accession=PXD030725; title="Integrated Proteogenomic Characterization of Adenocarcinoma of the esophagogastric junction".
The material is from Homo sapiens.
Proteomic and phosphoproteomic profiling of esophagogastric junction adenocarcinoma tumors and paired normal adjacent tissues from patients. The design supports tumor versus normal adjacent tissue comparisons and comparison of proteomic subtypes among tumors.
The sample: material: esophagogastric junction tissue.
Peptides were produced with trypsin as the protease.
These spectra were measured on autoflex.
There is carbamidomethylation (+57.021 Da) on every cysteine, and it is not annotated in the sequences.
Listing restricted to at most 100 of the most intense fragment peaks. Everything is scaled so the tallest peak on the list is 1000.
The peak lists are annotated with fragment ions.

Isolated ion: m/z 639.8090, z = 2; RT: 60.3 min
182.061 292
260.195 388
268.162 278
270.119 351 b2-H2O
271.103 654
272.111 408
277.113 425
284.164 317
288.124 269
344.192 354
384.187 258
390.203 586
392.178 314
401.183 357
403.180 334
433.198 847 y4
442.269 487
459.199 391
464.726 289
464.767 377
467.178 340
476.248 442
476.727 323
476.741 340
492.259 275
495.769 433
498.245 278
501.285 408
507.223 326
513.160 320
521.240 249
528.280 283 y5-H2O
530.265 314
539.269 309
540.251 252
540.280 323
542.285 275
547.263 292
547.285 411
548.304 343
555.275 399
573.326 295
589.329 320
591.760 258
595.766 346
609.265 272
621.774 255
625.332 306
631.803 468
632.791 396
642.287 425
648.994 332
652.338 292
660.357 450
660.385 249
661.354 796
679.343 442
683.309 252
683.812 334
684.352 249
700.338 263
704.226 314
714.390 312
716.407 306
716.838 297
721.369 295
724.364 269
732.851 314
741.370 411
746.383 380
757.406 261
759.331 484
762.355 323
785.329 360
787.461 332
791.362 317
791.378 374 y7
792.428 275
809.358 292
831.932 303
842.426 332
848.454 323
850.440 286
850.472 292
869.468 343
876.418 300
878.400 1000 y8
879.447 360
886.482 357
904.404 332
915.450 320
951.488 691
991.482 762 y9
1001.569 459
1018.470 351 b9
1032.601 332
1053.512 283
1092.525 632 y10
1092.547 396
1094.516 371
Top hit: WTLSNMLGDNK
Probability correct: 90%
Could also be: none
PTMs: none
Chemical formula: C55H87N15O18S
Precursor mass error: -3.1 ppm
Bonds covered: 6 of 10
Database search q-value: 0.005
Taxon: Homo sapiens
Neutral mass: 1277.603 Da